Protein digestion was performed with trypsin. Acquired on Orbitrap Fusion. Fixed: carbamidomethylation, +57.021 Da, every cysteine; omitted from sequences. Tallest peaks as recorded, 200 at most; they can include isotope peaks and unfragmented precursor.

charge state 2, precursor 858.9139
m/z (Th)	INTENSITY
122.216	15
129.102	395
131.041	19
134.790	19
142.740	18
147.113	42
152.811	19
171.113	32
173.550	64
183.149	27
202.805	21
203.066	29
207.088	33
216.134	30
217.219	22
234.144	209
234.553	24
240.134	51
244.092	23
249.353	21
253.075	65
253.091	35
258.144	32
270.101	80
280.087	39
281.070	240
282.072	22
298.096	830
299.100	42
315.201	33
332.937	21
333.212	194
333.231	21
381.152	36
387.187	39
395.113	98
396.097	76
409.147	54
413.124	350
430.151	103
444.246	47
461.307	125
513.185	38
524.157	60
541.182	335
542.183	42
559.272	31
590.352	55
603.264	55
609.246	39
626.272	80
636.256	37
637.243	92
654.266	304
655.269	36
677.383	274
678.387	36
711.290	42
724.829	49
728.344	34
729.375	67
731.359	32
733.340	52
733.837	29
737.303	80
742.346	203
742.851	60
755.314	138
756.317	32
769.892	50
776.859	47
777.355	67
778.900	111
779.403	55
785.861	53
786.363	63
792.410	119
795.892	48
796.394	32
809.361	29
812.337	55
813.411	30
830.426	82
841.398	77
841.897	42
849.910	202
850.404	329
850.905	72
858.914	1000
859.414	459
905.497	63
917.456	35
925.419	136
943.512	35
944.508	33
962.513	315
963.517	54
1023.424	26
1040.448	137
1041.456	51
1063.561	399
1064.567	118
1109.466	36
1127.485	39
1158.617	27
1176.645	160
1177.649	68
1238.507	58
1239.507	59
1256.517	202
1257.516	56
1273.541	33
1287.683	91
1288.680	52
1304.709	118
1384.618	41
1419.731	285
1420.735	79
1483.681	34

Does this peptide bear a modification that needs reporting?
No, nothing to report.

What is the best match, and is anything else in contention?
CHDQLTGLDSEKVSK
Est. probability: 99%

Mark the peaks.
129.102 y1-H2O; 147.113 y1; 171.113 internal-GL; 203.066 internal-DS; 216.134 y2-H2O; 234.144 y2; 240.134 internal-EK-H2O; 244.092 internal-DQ; 253.091 internal-HD; 258.144 internal-EK; 270.101 a2; 280.087 b2-H2O; 298.096 b2; 299.100 b2 isotope; 315.201 y3-H2O; 333.212 y3; 381.152 internal-HDQ; 387.187 internal-TGLD; 395.113 b3-H2O; 413.124 b3; 444.246 y8-H2O++; 461.307 y4; 513.185 a4; 524.157 b4-NH3; 541.182 b4; 542.183 b4 isotope; 590.352 y5; 626.272 a5; 636.256 b5-H2O; 637.243 b5-NH3; 654.266 b5; 655.269 b5 isotope; 677.383 y6; 678.387 y6 isotope; 733.340 b13-H2O++; 733.837 b13-H2O++ isotope; 737.303 b6-H2O; 742.346 b13++; 742.851 b13++ isotope; 755.314 b6; 756.317 b6 isotope; 769.892 y14-H2O++; 776.859 b14-H2O++; 777.355 b14-NH3++; 778.900 y14++; 779.403 y14++ isotope; 785.861 b14++; 786.363 b14++ isotope; 792.410 y7; 812.337 b7; 849.910 parent-H2O++; 850.404 parent-NH3++; 850.905 parent-NH3++ isotope; 858.914 parent++; 859.414 parent++ isotope; 905.497 y8; 925.419 b8; 962.513 y9; 963.517 y9 isotope; 1023.424 b9-NH3; 1040.448 b9; 1041.456 b9 isotope; 1063.561 y10; 1064.567 y10 isotope; 1109.466 b10-H2O; 1127.485 b10; 1176.645 y11; 1177.649 y11 isotope; 1238.507 b11-H2O; 1239.507 b11-H2O isotope; 1256.517 b11; 1257.516 b11 isotope; 1287.683 y12-NH3; 1288.680 y12-NH3 isotope; 1304.709 y12; 1384.618 b12; 1419.731 y13; 1420.735 y13 isotope; 1483.681 b13

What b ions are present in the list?
b2, b3, b4, b5, b6, b7, b8, b9, b10, b11, b12, b13 and b14.

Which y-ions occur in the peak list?
y1, y2, y3, y4, y5, y6, y7, y8, y9, y10, y11, y12, y13 and y14.

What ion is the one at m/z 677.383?
m/z 677.383: y6, the last 6 residues (SEKVSK), charge 1+.

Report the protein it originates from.
Kinesin-like protein KIF1C (KIF1C, O43896), residues 229 to 243.